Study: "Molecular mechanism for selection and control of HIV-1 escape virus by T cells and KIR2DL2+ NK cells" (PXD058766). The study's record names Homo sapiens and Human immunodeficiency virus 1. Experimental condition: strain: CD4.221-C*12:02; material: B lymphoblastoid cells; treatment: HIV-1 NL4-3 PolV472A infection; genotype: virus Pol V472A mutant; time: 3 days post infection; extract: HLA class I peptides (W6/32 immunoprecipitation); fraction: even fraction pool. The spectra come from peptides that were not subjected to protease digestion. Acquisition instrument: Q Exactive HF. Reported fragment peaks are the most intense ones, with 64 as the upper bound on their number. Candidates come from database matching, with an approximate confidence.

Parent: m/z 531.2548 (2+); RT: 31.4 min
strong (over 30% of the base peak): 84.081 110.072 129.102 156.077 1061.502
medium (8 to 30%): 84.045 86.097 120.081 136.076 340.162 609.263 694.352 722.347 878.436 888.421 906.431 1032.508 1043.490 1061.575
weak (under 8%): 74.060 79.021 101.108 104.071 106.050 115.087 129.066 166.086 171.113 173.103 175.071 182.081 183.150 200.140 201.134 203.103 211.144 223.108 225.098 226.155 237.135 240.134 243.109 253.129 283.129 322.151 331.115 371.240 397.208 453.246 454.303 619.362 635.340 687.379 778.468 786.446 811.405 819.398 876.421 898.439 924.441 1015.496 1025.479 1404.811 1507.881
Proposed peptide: YSSRDLPSH (firm, 99%)
Modifications: none | Monoisotopic mass: 1060.4938 Da | Taxon: Homo sapiens | Observed mass: 1060.495 Da
Ions assigned: immonium L/I at 86.097 | immonium H at 110.072 | immonium Y at 136.076 | y1 at 156.077 | a2 at 223.108 | y2-H2O at 225.098 | y2 at 243.109 | y3-H2O at 322.151 | y3 at 340.162 | y4 at 453.246 | b5 at 609.263 | a6 at 694.352 | b6 at 722.347 | y7 at 811.405 | b7 at 819.398 | a8 at 878.436 | b8-H2O at 888.421 | y8 at 898.439 | b8 at 906.431 | precursor at 1061.502